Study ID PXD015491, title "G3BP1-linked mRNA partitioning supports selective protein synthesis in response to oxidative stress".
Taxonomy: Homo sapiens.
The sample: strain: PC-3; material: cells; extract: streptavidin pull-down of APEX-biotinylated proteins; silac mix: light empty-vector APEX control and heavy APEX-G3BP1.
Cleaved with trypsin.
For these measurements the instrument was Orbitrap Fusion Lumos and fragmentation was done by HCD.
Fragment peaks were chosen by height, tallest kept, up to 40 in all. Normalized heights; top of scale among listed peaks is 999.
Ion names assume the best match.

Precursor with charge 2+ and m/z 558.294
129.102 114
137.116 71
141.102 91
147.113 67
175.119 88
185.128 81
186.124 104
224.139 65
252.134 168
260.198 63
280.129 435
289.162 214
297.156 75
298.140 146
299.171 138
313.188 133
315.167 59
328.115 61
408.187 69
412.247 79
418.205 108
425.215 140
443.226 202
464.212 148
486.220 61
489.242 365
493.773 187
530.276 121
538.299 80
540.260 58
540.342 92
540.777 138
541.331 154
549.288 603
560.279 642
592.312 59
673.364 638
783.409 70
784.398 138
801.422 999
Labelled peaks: y(1) +R = 175.119, y(2) +N = 289.162, y(3) +E = 418.205, y(4) +A = 489.242, y(5) +A = 560.279, y(6) +L = 673.364, y(7) +Q = 801.422, y(8)++ +K[Carbamidomethyl] = 493.773, b(2) +EK[Carbamidomethyl] = 315.167, b(3) +Q = 443.226, y(7)-H2O = 783.409, y(7)-NH3 = 784.398, b(2)-H2O = 297.156, b(2)-NH3 = 298.140, b(3)-H2O = 425.215, b(4)-H2O = 538.299, prec-H2O++ = 549.288, int LA = 185.128, int QLA = 313.188
Best hit: EK[Carbamidomethyl]QLAAENR - possible / [Carbamidomethyl]-EKQLAAENR - unlikely